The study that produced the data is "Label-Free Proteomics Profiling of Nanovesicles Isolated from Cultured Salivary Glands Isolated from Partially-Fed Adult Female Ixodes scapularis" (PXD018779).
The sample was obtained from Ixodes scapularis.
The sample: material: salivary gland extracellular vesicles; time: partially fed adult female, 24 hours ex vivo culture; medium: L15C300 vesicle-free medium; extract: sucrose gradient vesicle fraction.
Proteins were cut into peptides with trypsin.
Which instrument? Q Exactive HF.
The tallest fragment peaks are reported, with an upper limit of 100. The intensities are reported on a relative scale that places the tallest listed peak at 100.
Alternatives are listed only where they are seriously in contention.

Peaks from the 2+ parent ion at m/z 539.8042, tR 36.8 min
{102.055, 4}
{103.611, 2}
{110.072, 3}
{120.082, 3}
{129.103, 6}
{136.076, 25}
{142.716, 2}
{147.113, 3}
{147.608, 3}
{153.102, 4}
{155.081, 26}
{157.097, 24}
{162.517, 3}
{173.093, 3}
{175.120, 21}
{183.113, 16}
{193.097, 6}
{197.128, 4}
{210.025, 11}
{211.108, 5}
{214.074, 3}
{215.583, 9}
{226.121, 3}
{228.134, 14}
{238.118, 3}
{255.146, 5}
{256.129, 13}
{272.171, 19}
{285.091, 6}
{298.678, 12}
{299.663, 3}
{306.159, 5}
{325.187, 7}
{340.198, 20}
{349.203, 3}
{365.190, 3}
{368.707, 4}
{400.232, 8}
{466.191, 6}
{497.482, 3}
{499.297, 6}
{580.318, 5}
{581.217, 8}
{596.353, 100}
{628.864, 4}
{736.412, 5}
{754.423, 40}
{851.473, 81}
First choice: INPGTPVQPR
Est. probability: 0.99
Calculated mass: 1077.5931 Da
Precursor error: +0.7 ppm
Explained intensity: 69%
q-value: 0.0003
Precursor neutral mass: 1077.594 Da
Residues the ladder does not order: I1-N2
Assigned peaks:
mz,ion
175.120,y1
272.171,y2
400.232,y3
499.297,y4
596.353,y5
298.678,y5^2
349.203,y6^2
754.423,y7
851.473,y8
228.134,b2
325.187,b3
255.146,y2-NH3
340.198,y6-H2O^2
736.412,y7-H2O
368.707,y7-H2O^2
211.108,b2-NH3
155.081,int(PG)
197.128,int(PV)
238.118,int(PGT-H2O)
256.129,int(PGT)